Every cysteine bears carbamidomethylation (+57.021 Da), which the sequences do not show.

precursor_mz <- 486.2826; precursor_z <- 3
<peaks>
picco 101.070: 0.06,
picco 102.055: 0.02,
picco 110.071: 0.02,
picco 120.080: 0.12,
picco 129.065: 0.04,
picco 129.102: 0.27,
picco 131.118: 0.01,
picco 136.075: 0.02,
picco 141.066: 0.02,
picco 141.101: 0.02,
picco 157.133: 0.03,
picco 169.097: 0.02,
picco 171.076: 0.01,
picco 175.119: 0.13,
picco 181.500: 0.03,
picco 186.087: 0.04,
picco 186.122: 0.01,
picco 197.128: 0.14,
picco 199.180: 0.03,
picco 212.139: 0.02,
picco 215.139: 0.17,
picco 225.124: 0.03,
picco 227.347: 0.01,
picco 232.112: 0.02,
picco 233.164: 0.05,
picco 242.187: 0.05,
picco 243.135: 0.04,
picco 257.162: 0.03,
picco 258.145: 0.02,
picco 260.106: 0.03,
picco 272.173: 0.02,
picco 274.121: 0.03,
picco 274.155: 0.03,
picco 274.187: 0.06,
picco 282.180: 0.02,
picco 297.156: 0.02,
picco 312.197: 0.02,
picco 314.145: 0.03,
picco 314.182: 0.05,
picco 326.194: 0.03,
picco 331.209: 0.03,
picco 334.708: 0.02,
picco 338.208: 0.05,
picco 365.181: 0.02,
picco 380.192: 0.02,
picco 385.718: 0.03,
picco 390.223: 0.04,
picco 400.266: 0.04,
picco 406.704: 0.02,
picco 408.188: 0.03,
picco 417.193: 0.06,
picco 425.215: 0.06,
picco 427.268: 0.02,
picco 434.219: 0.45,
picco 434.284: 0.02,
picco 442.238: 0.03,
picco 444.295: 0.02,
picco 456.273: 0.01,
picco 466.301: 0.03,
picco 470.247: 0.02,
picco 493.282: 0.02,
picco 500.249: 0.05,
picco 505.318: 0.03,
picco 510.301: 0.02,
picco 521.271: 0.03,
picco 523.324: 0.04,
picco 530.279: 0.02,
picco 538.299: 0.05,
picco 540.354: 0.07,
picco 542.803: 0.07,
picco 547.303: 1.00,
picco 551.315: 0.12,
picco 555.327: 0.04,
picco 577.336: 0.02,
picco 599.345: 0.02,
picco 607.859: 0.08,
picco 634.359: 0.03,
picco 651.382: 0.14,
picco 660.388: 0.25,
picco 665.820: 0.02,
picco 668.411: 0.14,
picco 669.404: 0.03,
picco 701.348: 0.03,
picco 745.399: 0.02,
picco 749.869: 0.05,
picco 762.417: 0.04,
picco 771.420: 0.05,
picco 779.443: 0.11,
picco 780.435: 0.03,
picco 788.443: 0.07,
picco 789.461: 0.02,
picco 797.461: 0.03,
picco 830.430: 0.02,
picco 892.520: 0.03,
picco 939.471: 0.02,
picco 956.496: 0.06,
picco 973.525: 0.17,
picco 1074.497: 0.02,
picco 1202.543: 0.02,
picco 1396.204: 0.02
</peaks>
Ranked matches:
1) ELLKGQQIICVR: secure, 99%
Elemental formula: C63H113N19O18S
Intensity explained: 64%
Protein's organism: Toxoplasma gondii
Measured neutral mass: 1455.826 Da
Order not shown by the fragments: E1-L2, G5-Q6
Fragment matches: 175.119 [y1], 274.187 [y2], 434.219 [y3], 547.303 [y4], 274.155 [y4 2+], 660.388 [y5], 788.443 [y6], 973.525 [y8], 551.315 [y9 2+], 607.859 [y10 2+], 243.135 [b2], 797.461 [b7], 257.162 [y2-NH3], 417.193 [y3-NH3], 530.279 [y4-NH3], 771.420 [y6-NH3], 956.496 [y8-NH3], 542.803 [y9-NH3 2+], 599.345 [y10-NH3 2+], 225.124 [b2-H2O], 338.208 [b3-H2O], 466.301 [b4-H2O], 523.324 [b5-H2O], 651.382 [b6-H2O], 326.194 [b6-H2O 2+], 779.443 [b7-H2O], 780.435 [b7-NH3], 390.223 [b7-H2O 2+], 892.520 [b8-H2O], 102.055 [a1], 215.139 [a2], 186.087 [GQ internal], 232.112 [CV-CO internal], 242.187 [LK internal], 260.106 [CV internal], 274.121 [IC internal], 314.145 [GQQ internal], 314.182 [KGQ internal], 427.268 [LKGQ internal], 101.070 [Q immonium]

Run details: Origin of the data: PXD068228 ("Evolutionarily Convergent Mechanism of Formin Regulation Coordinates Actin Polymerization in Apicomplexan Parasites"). The sample was obtained from Toxoplasma gondii ME49. Recorded for this sample: strain: ME49; extract: in-gel tryptic digest. Protease used: trypsin. The data come from Orbitrap Eclipse.